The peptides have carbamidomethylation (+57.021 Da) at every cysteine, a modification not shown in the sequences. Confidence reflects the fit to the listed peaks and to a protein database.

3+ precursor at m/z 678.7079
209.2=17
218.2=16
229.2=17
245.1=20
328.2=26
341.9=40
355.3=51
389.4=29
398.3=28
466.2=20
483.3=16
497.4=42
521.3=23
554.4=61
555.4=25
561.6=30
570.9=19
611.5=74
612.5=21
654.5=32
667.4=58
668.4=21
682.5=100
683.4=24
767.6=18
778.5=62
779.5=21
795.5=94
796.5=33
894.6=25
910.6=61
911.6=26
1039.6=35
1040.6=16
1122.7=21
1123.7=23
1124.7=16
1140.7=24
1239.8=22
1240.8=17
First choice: RQLVNALDETVQLAQHAK, probability 99%
PTMs: none
Molecular formula: C87H148N28O28
Matched intensity: 82%
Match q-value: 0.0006
Neutral mass: 2033.102 Da
Fragment ions:
* 218.2 = y(2)
* 341.9 = b(6)^2
* 355.3 = y(3)
* 466.2 = y(4)-NH3
* 483.3 = y(4)
* 497.4 = b(4)
* 554.4 = y(5)
* 555.4 = y(5) M+1
* 570.9 = b(10)^2
* 611.5 = b(5)
* 612.5 = b(5) M+1
* 654.5 = a(6)
* 667.4 = y(6)
* 668.4 = y(6) M+1
* 682.5 = b(6)
* 683.4 = b(6) M+1
* 767.6 = a(7) or b(14)-H2O^2
* 778.5 = y(7)-NH3 or b(7)-NH3
* 795.5 = y(7)
* 796.5 = y(7) M+1
* 894.6 = y(8)
* 910.6 = b(8)
* 911.6 = b(8) M+1
* 1039.6 = b(9)
* 1040.6 = b(9) M+1
* 1122.7 = b(10)-H2O
* 1123.7 = b(10)-NH3
* 1140.7 = b(10)
* 1239.8 = b(11) or y(11)

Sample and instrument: Sample species: Fusarium oxysporum f. sp. lycopersici 4287. Apoplastic fluid or culture filtrate concentrated on 3 kDa cutoff Amicon columns, separated by SDS-PAGE, gel pieces excised and in-gel trypsin digested; LC-MS/MS on LTQ Orbitrap Elite. Recorded for this sample: strain: 4287; extract: secreted proteins, 3 kDa cutoff concentrate, in-gel trypsin digest. Proteolysis was carried out with trypsin. The instrument used was LTQ Orbitrap Elite. MS2 resolution: low (0.5 m/z tolerance).